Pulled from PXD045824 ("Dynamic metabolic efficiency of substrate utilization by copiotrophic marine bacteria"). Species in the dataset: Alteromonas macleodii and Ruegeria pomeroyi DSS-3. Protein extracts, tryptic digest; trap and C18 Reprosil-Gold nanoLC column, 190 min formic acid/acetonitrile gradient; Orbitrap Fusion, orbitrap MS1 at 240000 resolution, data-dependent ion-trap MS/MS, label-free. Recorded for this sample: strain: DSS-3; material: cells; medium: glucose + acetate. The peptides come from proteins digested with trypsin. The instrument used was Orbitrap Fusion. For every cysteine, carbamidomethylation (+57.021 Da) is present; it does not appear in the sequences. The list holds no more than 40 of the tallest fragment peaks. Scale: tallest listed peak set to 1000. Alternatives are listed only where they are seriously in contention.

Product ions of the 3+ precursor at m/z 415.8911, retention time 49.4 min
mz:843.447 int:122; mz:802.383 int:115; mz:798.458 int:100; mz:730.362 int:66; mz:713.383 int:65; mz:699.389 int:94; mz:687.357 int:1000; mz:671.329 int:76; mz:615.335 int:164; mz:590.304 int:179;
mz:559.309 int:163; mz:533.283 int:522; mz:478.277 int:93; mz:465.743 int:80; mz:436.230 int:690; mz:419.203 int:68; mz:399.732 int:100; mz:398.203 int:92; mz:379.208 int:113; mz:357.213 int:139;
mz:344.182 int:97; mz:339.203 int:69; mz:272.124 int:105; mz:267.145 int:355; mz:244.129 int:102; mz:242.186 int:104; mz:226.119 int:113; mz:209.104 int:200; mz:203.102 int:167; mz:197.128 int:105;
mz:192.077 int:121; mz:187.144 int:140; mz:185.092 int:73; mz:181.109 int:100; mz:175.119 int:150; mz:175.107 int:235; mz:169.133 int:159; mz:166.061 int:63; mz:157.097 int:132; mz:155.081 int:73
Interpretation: TTIKDPGPGGFR
P(correct): 99%
Could also be: none found
Modifications: none; Elemental formula: C55H88N16O17; Precursor error: +0.1 ppm; Matched intensity: 68%; Backbone bonds with an ion: 9 of 11; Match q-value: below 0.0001; Organism: Ruegeria pomeroyi; Order taken from the database: G10-F11
Ion assignments:
mz:843.447 int:122 (?); mz:802.383 int:115 (y8); mz:798.458 int:100 (?); mz:730.362 int:66 (?); mz:713.383 int:65 (b7); mz:699.389 int:94 (?); mz:687.357 int:1000 (y7); mz:671.329 int:76 (?); mz:615.335 int:164 (?); mz:590.304 int:179 (y6);
mz:559.309 int:163 (b5); mz:533.283 int:522 (y5); mz:478.277 int:93 (?); mz:465.743 int:80 (y9(2+)); mz:436.230 int:690 (y4); mz:419.203 int:68 (y4-NH3); mz:399.732 int:100 (?); mz:398.203 int:92 (internal KDPG); mz:379.208 int:113 (y3); mz:357.213 int:139 (internal IKD);
mz:344.182 int:97 (y7(2+)); mz:339.203 int:69 (?); mz:272.124 int:105 (?); mz:267.145 int:355 (y5(2+)); mz:244.129 int:102 (internal KD); mz:242.186 int:104 (internal IK); mz:226.119 int:113 (?); mz:209.104 int:200 (?); mz:203.102 int:167 (b2); mz:197.128 int:105 (?);
mz:192.077 int:121 (?); mz:187.144 int:140 (?); mz:185.092 int:73 (b2-H2O); mz:181.109 int:100 (?); mz:175.119 int:150 (y1); mz:175.107 int:235 (a2); mz:169.133 int:159 (?); mz:166.061 int:63 (?); mz:157.097 int:132 (?); mz:155.081 int:73 (internal PG)
Further peaks fit a co-eluting peptide: AHPVLDHGFVR (3+), giving 209.104 [b2], 478.277 [y4], 615.335 [y5], 730.362 [y6], 843.447 [y7]